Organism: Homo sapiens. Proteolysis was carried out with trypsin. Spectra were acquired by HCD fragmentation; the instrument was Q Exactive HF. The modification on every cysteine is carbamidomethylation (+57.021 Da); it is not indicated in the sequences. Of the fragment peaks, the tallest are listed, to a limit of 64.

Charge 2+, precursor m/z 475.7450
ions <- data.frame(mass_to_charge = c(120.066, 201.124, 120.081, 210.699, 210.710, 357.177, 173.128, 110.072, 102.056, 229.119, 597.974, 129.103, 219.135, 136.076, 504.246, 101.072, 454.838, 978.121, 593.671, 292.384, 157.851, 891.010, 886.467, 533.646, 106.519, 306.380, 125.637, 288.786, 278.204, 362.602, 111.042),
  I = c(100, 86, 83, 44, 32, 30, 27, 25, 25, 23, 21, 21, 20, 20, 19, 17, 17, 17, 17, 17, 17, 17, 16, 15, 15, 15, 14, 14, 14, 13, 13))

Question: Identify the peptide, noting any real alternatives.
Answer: {"DLQFVEVT": "99%"}

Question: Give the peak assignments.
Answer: y1 120.07, a2 201.12, imm(F) 120.08, b3 357.18, y1-H2O 102.06, b2 229.12, y2 219.14, b4 504.25, imm(Q) 101.07